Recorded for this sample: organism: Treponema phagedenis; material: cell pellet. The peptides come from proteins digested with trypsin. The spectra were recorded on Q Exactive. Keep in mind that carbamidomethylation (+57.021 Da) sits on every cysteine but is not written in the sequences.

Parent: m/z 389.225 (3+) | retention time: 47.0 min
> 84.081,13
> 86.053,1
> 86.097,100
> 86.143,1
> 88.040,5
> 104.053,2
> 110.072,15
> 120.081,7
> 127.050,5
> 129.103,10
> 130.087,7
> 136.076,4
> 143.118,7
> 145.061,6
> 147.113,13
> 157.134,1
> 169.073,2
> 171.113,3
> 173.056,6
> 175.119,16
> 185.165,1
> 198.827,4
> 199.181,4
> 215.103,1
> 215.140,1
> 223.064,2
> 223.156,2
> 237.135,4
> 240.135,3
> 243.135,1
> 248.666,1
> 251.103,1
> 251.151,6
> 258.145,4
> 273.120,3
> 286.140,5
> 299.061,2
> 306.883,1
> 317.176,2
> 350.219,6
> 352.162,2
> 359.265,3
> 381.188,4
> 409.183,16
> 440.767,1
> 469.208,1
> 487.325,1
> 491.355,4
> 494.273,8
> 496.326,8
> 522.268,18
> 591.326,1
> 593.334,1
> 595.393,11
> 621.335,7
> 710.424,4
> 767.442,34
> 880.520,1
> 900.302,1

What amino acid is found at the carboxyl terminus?
Lysine, K.

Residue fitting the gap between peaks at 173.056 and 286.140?
Gap: 113.084 | Match: leucine or isoleucine (L/I) | Residue mass: 113.084

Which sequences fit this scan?
1. DGLIGDVHIVK, probability 0.99

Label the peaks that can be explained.
Imm-K-NH3 84.081
Imm-L/I 86.097
a1 88.040
Imm-H 110.072
y1-H2O 129.103
y1-NH3 130.087
int. GL-CO 143.118
a2 145.061
y1 147.113
int. GL 171.113
b2 173.056
int. DV 215.103
int. HI-CO 223.156
int. VH 237.135
y4²⁺ 248.666
int. HI 251.151
a3 258.145
b3 286.140
int. VHI 350.219
int. DVH 352.162
y3 359.265
int. GDVH 409.183
y8²⁺ 440.767
y4 496.326
y5 595.393
y6 710.424
y7 767.442
y8 880.520

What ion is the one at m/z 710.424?
m/z 710.424: y6, the last 6 residues (DVHIVK), charge 1+.